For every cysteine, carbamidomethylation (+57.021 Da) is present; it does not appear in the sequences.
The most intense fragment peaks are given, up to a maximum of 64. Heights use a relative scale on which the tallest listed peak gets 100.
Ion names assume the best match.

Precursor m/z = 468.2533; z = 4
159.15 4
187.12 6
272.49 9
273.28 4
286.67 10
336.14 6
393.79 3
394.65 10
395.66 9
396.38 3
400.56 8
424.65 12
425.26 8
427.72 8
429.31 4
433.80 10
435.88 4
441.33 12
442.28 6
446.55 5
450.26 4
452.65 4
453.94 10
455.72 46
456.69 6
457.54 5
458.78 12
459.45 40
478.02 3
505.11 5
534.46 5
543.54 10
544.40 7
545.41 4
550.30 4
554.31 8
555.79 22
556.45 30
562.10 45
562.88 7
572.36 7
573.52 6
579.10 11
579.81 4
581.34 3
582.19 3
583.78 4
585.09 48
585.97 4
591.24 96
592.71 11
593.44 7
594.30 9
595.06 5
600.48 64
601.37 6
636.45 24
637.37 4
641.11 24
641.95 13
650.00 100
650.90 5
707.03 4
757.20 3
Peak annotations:
a2 159.15
b2 187.12
y11+++ 433.80
b5 459.45
y9++ 543.54
b6-H2O 554.31
y15+++ 562.10
b6 572.36
y16+++ 591.24
y10++ 600.48
y11++ 650.00
Top candidate: VSGNTLVNDLVHHLSHK
Est. probability: 0.99
Mods: none; Calculated monoisotopic mass: 1868.9857 Da; Precursor error: -0.9 ppm; Matched intensity: 44%; Bonds covered: 6 of 16; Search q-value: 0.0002; Source protein: Uncharacterized protein (Tb09.211.0950, Q38E61); Protein positions: 519-535; Taxon: Trypanosoma brucei

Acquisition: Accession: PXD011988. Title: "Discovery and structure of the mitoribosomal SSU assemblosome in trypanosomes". Organism of origin: Trypanosoma brucei brucei TREU927. The sample: strain: TREU927; material: affinity-purified mitoribosomal small subunit assembly intermediate. The proteins underwent trypsin digestion. Which instrument? LTQ Orbitrap Elite. Expect fragment mass errors of up to 0.5 m/z.